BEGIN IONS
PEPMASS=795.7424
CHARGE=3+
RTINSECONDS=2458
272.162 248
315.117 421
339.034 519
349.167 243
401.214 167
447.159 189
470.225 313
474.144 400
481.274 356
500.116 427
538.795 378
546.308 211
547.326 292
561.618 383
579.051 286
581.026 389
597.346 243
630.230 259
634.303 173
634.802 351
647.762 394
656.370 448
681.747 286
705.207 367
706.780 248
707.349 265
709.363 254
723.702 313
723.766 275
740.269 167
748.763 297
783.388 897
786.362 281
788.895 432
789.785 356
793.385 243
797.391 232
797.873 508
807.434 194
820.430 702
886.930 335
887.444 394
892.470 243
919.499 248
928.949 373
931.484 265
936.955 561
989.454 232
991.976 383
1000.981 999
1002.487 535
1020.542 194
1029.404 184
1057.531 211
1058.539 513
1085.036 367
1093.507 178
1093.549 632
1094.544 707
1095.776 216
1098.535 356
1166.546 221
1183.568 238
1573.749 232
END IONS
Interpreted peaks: 547.326 is y5 | 707.349 is y6 | 820.430 is y7 | 1573.749 is y14 | 886.930 is y16++ | 1000.981 is y18++ | 1057.531 is y19++ | 272.162 is b3 | 783.388 is b15++ | 991.976 is y18-H2O++ | 931.484 is b9-H2O | 401.214 is int. PGFV
Putative peptide: TVALEVAQHGITC(+57.02)NAIC(+57.02)PGFVK
Reliability: 0.90
Molecular formula: C104H169N29O31S2
Mass error: +3.1 ppm
Matched intensity: 22%
Protein's organism: Caulobacter vibrioides
Order not shown by the fragments: T1-A3, E5-V6, A7-Q8, H9-A15, P18-K22

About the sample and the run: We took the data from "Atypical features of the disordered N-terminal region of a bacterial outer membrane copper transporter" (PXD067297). Derived from Caulobacter vibrioides NA1000. Experimental condition: strain: NA1000; medium: PYE. Proteolysis was carried out with trypsin. Measured on timsTOF Pro.